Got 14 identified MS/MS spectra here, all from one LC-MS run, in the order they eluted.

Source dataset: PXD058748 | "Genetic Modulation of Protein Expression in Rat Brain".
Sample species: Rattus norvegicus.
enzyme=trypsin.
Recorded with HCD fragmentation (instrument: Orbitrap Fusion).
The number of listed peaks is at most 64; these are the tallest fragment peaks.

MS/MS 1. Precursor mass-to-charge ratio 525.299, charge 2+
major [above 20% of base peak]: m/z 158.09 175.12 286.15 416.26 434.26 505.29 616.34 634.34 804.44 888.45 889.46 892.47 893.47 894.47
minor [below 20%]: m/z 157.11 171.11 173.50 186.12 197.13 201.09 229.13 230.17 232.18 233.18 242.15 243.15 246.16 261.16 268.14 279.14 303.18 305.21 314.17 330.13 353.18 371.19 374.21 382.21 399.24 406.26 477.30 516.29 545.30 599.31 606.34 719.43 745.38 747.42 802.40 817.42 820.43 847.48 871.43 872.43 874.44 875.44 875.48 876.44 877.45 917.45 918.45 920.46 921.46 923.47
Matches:
  (tmtpro)-EAELGAR - 0.99
Modified residues: a TMTpro tag on the N-terminus
Formula: C38[13C]7H77N11[15N]2O15
Peaks accounted for: 157.11 y1-H2O, 158.09 y1-NH3, 171.11 int. LG, 175.12 y1, 201.09 int. AE, 229.13 y2-NH3, 242.15 int. LGA, 246.16 y2, 286.15 y3-NH3, 303.18 y3, 305.21 intact tag, 314.17 int. AEL, 371.19 int. AELG, 399.24 y4-NH3, 406.26 a1, 416.26 y4, 434.26 b1, 477.30 a2, 505.29 b2, 516.29 parent-H2O^2, 545.30 y5, 599.31 y6-NH3, 606.34 a3, 616.34 y6, 634.34 b3, 719.43 a4, 747.42 b4, 804.44 b5, 847.48 a6, 875.48 b6

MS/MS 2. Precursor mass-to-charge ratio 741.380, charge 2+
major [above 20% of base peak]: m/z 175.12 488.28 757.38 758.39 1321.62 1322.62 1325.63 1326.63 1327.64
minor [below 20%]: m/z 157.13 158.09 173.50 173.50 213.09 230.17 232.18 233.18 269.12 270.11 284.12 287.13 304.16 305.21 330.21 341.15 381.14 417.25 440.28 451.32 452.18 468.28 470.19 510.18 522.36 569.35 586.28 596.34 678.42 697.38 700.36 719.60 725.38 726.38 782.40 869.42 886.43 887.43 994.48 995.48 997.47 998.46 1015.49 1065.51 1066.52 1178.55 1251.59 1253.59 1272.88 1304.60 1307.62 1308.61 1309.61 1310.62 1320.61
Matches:
  (tmtpro)-YQEGPDAIER - 0.99
Modified residues: a TMTpro tag on the N-terminus
Formula: C58[13C]7H101N15[15N]2O22
Species: Rattus norvegicus
Peaks accounted for: 158.09 y1-NH3, 175.12 y1, 270.11 int. GPD, 284.12 int. EGP, 287.13 y2-NH3, 304.16 y2, 305.21 intact tag, 341.15 int. GPDA, 417.25 y3, 440.28 a1, 468.28 b1, 488.28 y4, 586.28 y5-NH3, 596.34 b2, 697.38 a3, 700.36 y6, 725.38 b3, 757.38 y7, 782.40 b4, 886.43 y8, 994.48 b6, 1065.51 b7

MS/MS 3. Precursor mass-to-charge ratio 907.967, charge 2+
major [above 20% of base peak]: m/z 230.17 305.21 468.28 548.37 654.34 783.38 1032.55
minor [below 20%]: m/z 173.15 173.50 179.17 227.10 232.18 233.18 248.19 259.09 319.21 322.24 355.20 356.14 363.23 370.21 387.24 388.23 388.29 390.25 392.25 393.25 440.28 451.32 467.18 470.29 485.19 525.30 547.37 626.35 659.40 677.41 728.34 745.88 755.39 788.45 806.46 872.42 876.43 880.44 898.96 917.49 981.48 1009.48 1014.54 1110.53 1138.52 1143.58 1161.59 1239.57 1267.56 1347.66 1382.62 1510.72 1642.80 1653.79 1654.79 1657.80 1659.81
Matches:
  (tmtpro)-YGEEPEEEPK(tmtpro) - 0.99
Modified residues: a TMTpro tag on the N-terminus and a TMTpro tag on K10
Formula: C68[13C]14H125N13[15N]4O28
Species: Rattus norvegicus
Peaks accounted for: 227.10 int. EP, 259.09 int. EE, 305.21 intact tag, 356.14 int. EEP, 440.28 a1, 451.32 y1, 468.28 b1, 485.19 int. EEPE, 525.30 b2, 548.37 y2, 626.35 a3, 654.34 b3, 659.40 y3-H2O, 677.41 y3, 755.39 a4, 783.38 b4, 788.45 y4-H2O, 806.46 y4, 880.44 b5, 898.96 parent-H2O^2, 917.49 y5-H2O, 981.48 a6, 1009.48 b6, 1014.54 y6-H2O, 1032.55 y6, 1110.53 a7, 1138.52 b7, 1143.58 y7-H2O, 1161.59 y7, 1239.57 a8, 1267.56 b8, 1347.66 y9

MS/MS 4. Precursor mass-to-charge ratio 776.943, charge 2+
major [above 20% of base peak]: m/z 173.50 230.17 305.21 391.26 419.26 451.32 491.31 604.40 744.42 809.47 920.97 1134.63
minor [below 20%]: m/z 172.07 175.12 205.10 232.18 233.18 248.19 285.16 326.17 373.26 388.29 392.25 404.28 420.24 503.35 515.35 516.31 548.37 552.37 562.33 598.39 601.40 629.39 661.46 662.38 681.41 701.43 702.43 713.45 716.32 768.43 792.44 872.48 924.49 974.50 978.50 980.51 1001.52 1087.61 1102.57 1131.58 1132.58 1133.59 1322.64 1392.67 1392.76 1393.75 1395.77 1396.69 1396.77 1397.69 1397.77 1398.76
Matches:
  (tmtpro)-NPLDQETK(tmtpro) - 0.99
Modified residues: a TMTpro tag on the N-terminus and a TMTpro tag on K8
Formula: C55[13C]14H115N13[15N]4O22
Species: Rattus norvegicus
Peaks accounted for: 305.21 intact tag, 326.17 int. PLD, 391.26 a1, 419.26 b1, 451.32 y1, 516.31 b2, 552.37 y2, 601.40 a3, 629.39 b3, 681.41 y3, 744.42 b4, 768.43 parent-NH3^2, 792.44 y4-NH3, 809.47 y4, 872.48 b5, 924.49 y5, 1001.52 b6, 1102.57 b7, 1134.63 y7

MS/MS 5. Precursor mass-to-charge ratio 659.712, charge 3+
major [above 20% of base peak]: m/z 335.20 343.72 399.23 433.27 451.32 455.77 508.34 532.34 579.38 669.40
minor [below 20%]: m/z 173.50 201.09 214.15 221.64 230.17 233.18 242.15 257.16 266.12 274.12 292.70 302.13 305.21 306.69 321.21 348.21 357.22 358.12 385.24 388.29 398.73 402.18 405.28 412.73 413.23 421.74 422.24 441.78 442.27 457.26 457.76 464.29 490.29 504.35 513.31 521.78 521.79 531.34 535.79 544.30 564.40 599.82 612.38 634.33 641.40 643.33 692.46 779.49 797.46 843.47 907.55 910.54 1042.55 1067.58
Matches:
  (tmtpro)-GAVHQLC(cam)QSLAGK(tmtpro) - 0.99
Modified residues: a TMTpro tag on the N-terminus, carbamidomethylation on C7 and a TMTpro tag on K13
Formula: C73[13C]14H147N21[15N]4O24S
Species: Rattus norvegicus
Peaks accounted for: 214.15 int. QL-CO, 242.15 int. QL, 266.12 int. HQ, 274.12 int. LC(cam), 305.21 intact tag, 335.20 b4^2, 399.23 b5^2, 402.18 int. QLC(cam), 405.28 a2, 433.27 b2, 451.32 y1, 455.77 b6^2, 504.35 a3, 508.34 y2, 532.34 b3, 535.79 b7^2, 579.38 y3, 599.82 b8^2, 634.33 b9-H2O^2, 641.40 a4, 643.33 b9^2, 669.40 b4, 692.46 y4, 779.49 y5, 797.46 b5, 907.55 y6, 910.54 b6, 1067.58 y7

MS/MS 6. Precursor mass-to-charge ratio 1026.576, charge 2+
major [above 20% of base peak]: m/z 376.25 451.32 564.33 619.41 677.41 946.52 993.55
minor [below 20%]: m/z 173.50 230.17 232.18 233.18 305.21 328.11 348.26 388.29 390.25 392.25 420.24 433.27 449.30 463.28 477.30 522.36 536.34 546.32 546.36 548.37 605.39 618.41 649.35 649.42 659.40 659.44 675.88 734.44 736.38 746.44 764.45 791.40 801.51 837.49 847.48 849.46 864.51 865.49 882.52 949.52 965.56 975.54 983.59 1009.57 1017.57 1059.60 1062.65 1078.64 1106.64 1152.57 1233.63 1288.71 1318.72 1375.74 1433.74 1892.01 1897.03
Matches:
  (tmtpro)-ATSISTQLPDDPAK(tmtpro) - 0.99
Modified residues: a TMTpro tag on the N-terminus and a TMTpro tag on K14
Formula: C77[13C]14H152N18[15N]4O30
Species: Rattus norvegicus
Peaks accounted for: 305.21 intact tag, 328.11 int. PDD, 348.26 a1, 376.25 b1, 449.30 a2, 451.32 y1, 477.30 b2, 522.36 y2, 536.34 a3, 546.32 b3-H2O, 564.33 b3, 619.41 y3, 649.42 a4, 659.40 b4-H2O, 677.41 b4, 734.44 y4, 746.44 b5-H2O, 764.45 b5, 847.48 b6-H2O, 849.46 y5, 865.49 b6, 946.52 y6, 965.56 a7, 975.54 b7-H2O, 993.55 b7, 1017.57 parent-H2O^2, 1059.60 y7, 1078.64 a8, 1106.64 b8, 1288.71 y9, 1318.72 b10, 1375.74 y10, 1433.74 b11

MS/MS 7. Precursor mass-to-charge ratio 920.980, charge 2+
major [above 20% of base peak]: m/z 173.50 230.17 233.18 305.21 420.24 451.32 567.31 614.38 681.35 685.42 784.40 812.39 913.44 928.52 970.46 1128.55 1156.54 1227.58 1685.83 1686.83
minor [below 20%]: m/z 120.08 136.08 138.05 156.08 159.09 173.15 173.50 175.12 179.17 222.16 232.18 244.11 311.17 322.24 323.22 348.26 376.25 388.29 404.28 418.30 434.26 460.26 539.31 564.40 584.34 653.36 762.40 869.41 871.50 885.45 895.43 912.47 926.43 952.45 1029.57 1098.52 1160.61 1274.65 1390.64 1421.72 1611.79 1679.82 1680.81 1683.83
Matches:
  (tmtpro)-DFNMTGWAYK(tmtpro) - 0.99
Modified residues: a TMTpro tag on the N-terminus and a TMTpro tag on K10
Formula: C73[13C]14H127N15[15N]4O22S
Species: Rattus norvegicus
Peaks accounted for: 120.08 imm F, 136.08 imm Y, 159.09 imm W, 244.11 int. GW, 305.21 intact tag, 420.24 b1, 451.32 y1, 539.31 a2, 567.31 b2, 614.38 y2, 653.36 a3, 681.35 b3, 685.42 y3, 784.40 a4, 812.39 b4, 871.50 y4, 885.45 a5, 895.43 b5-H2O, 912.47 parent-NH3^2, 913.44 b5, 928.52 y5, 952.45 b6-H2O, 970.46 b6, 1029.57 y6, 1128.55 a7, 1156.54 b7, 1160.61 y7, 1227.58 b8, 1274.65 y8, 1390.64 b9, 1421.72 y9

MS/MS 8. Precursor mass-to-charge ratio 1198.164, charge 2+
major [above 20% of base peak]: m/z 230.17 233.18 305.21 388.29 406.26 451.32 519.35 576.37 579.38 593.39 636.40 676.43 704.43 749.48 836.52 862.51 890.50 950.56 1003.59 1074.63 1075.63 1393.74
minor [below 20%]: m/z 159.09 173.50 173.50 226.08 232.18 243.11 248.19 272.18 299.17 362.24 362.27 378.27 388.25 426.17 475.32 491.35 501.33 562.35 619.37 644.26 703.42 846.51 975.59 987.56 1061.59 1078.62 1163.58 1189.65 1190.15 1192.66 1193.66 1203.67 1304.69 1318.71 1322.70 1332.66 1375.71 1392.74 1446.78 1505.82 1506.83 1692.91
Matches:
  (tmtpro)-TLGQWIAENQNSLGQK(tmtpro) - 0.99
Modified residues: a TMTpro tag on the N-terminus and a TMTpro tag on K16
Formula: C93[13C]14H173N25[15N]4O32
Species: Rattus norvegicus
Peaks accounted for: 159.09 imm W, 243.11 int. NQ, 299.17 int. LGQ, 305.21 intact tag, 378.27 a1, 406.26 b1, 451.32 y1, 491.35 a2, 501.33 b2-H2O, 519.35 b2, 562.35 y2-NH3, 576.37 b3, 579.38 y2, 619.37 y3-NH3, 636.40 y3, 676.43 a4, 704.43 b4, 749.48 y4, 836.52 y5, 862.51 a5, 890.50 b5, 950.56 y6, 975.59 a6, 1003.59 b6, 1061.59 y7-NH3, 1074.63 b7, 1075.63 b7 isotope, 1078.62 y7, 1189.65 parent-NH3^2, 1192.66 y8, 1193.66 y8 isotope, 1203.67 b8, 1375.71 y10-NH3, 1392.74 y10, 1393.74 y10 isotope, 1505.82 y11, 1506.83 y11 isotope

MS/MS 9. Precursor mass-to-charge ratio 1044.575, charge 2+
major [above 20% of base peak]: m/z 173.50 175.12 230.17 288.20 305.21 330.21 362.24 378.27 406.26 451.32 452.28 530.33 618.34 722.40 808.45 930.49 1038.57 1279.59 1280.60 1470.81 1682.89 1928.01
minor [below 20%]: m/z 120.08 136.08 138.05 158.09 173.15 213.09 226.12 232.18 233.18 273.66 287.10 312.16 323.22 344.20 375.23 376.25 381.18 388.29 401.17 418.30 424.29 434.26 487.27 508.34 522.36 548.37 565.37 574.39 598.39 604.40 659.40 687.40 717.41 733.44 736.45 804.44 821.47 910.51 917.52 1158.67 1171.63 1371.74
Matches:
  (tmtpro)-TPDVSIQLPSTDLEIR - 0.99
Modified residues: a TMTpro tag on the N-terminus
Formula: C85[13C]7H155N21[15N]2O31
Peaks accounted for: 158.09 y1-NH3, 175.12 y1, 288.20 y2, 305.21 intact tag, 312.16 int. PDV, 378.27 a1, 401.17 int. PSTD, 406.26 b1, 530.33 y4, 618.34 b3, 717.41 b4, 804.44 b5, 917.52 b6, 930.49 y8, 1158.67 b8, 1171.63 y10, 1371.74 y12, 1470.81 y13, 1682.89 y15

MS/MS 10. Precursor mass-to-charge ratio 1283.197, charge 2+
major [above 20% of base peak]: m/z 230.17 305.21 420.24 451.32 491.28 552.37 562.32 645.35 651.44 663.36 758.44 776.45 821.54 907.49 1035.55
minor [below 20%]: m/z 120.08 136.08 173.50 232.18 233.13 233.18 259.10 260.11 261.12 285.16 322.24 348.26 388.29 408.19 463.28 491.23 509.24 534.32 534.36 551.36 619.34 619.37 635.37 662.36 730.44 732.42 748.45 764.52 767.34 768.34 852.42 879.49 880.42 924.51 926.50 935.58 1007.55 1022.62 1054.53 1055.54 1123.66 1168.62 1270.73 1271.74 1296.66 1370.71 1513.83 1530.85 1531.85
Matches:
  (tmtpro)-DAATIMQPYFTSNGLVTK(tmtpro) - 0.99
Modified residues: a TMTpro tag on the N-terminus and a TMTpro tag on K18
Formula: C103[13C]14H187N23[15N]4O34S
Peaks accounted for: 120.08 imm F, 136.08 imm Y, 233.13 int. PY-CO, 259.10 int. SNG, 260.11 int. MQ, 261.12 int. PY, 285.16 int. NGL, 305.21 intact tag, 408.19 int. PYF, 420.24 b1, 451.32 y1, 463.28 a2, 491.28 b2, 509.24 int. PYFT, 534.32 a3, 534.36 y2-H2O, 552.37 y2, 562.32 b3, 635.37 a4, 645.35 b4-H2O, 651.44 y3, 663.36 b4, 748.45 a5, 758.44 b5-H2O, 764.52 y4, 776.45 b5, 821.54 y5, 879.49 a6, 907.49 b6, 935.58 y6, 1007.55 a7, 1022.62 y7, 1035.55 b7, 1123.66 y8, 1270.73 y9, 1271.74 y9 isotope, 1513.83 y11-NH3, 1530.85 y11, 1531.85 y11 isotope

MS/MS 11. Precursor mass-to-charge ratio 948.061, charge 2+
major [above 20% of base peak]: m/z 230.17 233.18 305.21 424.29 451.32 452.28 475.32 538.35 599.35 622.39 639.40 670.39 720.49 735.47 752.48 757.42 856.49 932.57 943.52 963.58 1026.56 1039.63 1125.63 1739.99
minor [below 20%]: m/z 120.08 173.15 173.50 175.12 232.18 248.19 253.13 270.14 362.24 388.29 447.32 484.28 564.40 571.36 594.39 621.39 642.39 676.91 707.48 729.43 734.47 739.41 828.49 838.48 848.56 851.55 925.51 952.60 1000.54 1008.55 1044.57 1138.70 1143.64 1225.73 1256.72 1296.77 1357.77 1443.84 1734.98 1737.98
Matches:
  (tmtpro)-FFASVSTVLTSK(tmtpro) - 0.99
Modified residues: a TMTpro tag on the N-terminus and a TMTpro tag on K12
Formula: C76[13C]14H145N15[15N]4O24
Peaks accounted for: 120.08 imm F, 305.21 intact tag, 424.29 a1, 451.32 y1, 452.28 b1, 538.35 y2, 571.36 a2, 599.35 b2, 621.39 y3-H2O, 639.40 y3, 642.39 a3, 670.39 b3, 729.43 a4, 734.47 y4-H2O, 739.41 b4-H2O, 752.48 y4, 757.42 b4, 828.49 a5, 838.48 b5-H2O, 851.55 y5, 856.49 b5, 925.51 b6-H2O, 943.52 b6, 952.60 y6, 1026.56 b7-H2O, 1039.63 y7, 1044.57 b7, 1125.63 b8-H2O, 1138.70 y8, 1143.64 b8, 1225.73 y9, 1256.72 b9, 1296.77 y10, 1357.77 b10, 1443.84 y11

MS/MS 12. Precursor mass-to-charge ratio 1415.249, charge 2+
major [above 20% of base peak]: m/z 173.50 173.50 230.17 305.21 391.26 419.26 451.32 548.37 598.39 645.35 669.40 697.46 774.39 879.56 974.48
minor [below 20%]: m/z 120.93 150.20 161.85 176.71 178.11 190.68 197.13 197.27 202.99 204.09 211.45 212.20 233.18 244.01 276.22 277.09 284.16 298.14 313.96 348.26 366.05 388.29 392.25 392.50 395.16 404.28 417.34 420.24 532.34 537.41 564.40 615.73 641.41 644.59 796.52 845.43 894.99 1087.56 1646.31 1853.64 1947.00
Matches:
  (tmtpro)-NPEEAELEDTLNQVM(ox)VVFK(tmtpro) - 0.99
Modified residues: a TMTpro tag on the N-terminus, oxidation on M15 and a TMTpro tag on K19
Formula: C112[13C]14H203N25[15N]4O41S
Species: Rattus norvegicus
Peaks accounted for: 305.21 intact tag, 391.26 a1, 419.26 b1, 451.32 y1, 598.39 y2, 645.35 b3, 697.46 y3, 774.39 b4, 796.52 y4, 845.43 b5, 879.56 y5-CH4SO, 974.48 b6, 1087.56 b7

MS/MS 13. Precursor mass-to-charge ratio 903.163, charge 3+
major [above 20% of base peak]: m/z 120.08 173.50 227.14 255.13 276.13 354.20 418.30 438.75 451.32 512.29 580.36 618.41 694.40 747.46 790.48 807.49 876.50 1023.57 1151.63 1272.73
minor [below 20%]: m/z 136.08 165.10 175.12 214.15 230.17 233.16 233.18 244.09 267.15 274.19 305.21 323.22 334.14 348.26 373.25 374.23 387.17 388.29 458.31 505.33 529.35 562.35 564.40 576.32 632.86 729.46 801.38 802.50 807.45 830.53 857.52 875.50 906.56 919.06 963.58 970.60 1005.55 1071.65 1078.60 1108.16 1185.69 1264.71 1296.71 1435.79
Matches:
  (tmtpro)-LSLEEFQLFFADGVLNEK(tmtpro) - 0.99
Modified residues: a TMTpro tag on the N-terminus and a TMTpro tag on K18
Formula: C114[13C]14H197N23[15N]4O36
Species: Rattus norvegicus
Peaks accounted for: 120.08 imm F, 244.09 int. NE, 276.13 int. FQ, 305.21 intact tag, 334.14 int. FAD, 418.30 b1, 451.32 y1, 505.33 b2, 562.35 y2-H2O, 580.36 y2, 618.41 b3, 694.40 y3, 747.46 b4, 807.49 y4, 876.50 b5, 906.56 y5, 963.58 y6, 1005.55 b6-H2O, 1023.57 b6, 1078.60 y7, 1151.63 b7, 1264.71 b8, 1296.71 y9

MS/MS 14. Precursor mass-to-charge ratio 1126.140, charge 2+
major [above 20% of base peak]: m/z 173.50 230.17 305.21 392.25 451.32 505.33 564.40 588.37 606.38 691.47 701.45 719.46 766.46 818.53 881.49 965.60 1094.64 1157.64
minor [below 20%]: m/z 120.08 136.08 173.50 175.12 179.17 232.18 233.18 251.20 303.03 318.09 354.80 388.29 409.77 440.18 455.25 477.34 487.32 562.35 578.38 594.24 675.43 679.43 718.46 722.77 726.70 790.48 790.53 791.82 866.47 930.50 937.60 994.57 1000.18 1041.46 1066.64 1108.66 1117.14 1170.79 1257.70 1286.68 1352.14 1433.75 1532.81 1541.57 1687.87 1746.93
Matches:
  (tmtpro)-SLTLVFEYLDSDLK(tmtpro) - 0.99
Modified residues: a TMTpro tag on the N-terminus and a TMTpro tag on K14
Formula: C92[13C]14H169N17[15N]4O31
Species: Rattus norvegicus
Peaks accounted for: 120.08 imm F, 136.08 imm Y, 305.21 intact tag, 318.09 int. DSD, 392.25 b1, 440.18 int. FEY, 451.32 y1, 477.34 a2, 487.32 b2-H2O, 505.33 b2, 564.40 y2, 578.38 a3, 588.37 b3-H2O, 606.38 b3, 679.43 y3, 691.47 a4, 701.45 b4-H2O, 719.46 b4, 766.46 y4, 790.53 a5, 818.53 b5, 881.49 y5, 937.60 a6, 965.60 b6, 994.57 y6, 1066.64 a7, 1094.64 b7, 1117.14 parent-H2O^2, 1157.64 y7, 1257.70 b8, 1286.68 y8, 1433.75 y9, 1532.81 y10, 1687.87 b12